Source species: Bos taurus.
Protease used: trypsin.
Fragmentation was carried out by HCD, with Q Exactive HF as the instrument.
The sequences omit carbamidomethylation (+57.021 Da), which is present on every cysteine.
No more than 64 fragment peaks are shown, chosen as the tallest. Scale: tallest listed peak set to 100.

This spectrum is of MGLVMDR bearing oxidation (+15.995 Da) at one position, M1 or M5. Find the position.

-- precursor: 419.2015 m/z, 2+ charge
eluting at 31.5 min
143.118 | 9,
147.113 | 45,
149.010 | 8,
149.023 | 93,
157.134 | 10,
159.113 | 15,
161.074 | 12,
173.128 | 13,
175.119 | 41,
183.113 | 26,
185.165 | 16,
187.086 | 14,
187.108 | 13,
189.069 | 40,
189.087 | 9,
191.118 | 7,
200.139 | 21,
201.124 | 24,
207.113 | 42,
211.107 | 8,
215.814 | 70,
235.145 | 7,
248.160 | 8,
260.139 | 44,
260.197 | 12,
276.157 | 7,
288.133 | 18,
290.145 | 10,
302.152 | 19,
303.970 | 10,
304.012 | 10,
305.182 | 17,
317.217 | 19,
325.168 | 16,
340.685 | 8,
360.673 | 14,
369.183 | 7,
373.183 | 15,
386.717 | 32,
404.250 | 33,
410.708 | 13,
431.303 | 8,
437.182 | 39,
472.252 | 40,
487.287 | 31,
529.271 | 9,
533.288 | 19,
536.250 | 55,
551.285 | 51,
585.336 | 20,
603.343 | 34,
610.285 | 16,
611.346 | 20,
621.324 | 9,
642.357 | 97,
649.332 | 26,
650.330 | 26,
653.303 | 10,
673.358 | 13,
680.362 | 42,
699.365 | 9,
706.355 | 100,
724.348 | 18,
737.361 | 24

Site = M5; peptide = MGLVM(ox)DR. The ion evidence from b2 at 189.069, y4 at 536.250 and y6 at 706.355 matches a modified M5 and not a modification on M1.

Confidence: 0.99
Fragment annotation:
706.355 y6
642.357 y6-CH4SO
536.250 y4
175.119 y1
472.252 y4-CH4SO
189.069 b2
437.182 y3
649.332 y5
585.336 y5-CH4SO
302.152 b3
325.168 y5^2
373.183 y3-CH4SO
161.074 a2
290.145 y2